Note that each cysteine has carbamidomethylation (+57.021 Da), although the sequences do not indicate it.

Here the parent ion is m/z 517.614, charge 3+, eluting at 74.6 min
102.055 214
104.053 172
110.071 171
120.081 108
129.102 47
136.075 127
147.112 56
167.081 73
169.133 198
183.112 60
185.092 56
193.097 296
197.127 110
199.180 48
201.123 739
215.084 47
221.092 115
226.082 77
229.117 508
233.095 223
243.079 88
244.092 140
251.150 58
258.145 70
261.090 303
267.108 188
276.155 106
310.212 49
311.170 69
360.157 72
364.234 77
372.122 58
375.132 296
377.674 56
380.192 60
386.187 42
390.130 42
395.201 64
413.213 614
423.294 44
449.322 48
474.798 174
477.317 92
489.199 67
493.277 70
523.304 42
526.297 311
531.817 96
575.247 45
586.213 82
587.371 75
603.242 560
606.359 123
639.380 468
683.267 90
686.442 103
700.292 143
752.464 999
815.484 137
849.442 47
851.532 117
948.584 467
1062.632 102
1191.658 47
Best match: VEMENPVILIHEK [99%]
PTMs: none
Elemental formula: C69H115N17O21S
Calculated mass: 1549.8174 Da
Explained intensity: 85%
Bonds covered: 11 of 12
Observed mass: 1549.820 Da
Order not shown by the fragments: V1-E2
Fragment matches:
- 102.055: imm(E)
- 104.053: imm(M)
- 110.071: imm(H)
- 129.102: y1-H2O
- 147.112: y1
- 169.133: internal PV-CO
- 197.127: internal PV
- 201.123: a2
- 226.082: internal EN-H2O
- 229.117: b2
- 233.095: internal EM-CO
- 243.079: internal EM-H2O
- 244.092: internal EN
- 251.150: internal IH
- 258.145: y2-H2O
- 261.090: internal EM
- 267.108: internal HE
- 276.155: y2
- 310.212: internal PVI
- 311.170: internal NPV
- 360.157: b3
- 364.234: internal LIH
- 372.122: internal EME-H2O
- 375.132: internal MEN
- 380.192: internal IHE
- 390.130: internal EME
- 395.201: y3-H2O
- 413.213: y3
- 423.294: internal PVIL
- 474.798: y8 2+
- 477.317: internal ILIH
- 489.199: b4
- 493.277: internal LIHE
- 523.304: y9-NH3 2+
- 526.297: y4
- 531.817: y9 2+
- 575.247: a5
- 586.213: b5-NH3
- 603.242: b5
- 639.380: y5
- 683.267: b6-NH3
- 700.292: b6
- 752.464: y6
- 851.532: y7
- 948.584: y8
- 1062.632: y9

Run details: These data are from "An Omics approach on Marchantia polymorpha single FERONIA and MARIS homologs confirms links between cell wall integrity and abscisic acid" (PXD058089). Sample origin: Marchantia polymorpha. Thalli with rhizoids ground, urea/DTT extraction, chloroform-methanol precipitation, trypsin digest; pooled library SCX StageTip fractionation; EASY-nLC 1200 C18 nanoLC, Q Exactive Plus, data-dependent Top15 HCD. Proteins were digested with trypsin. The spectra come from Q Exactive Plus, and fragmentation was by HCD.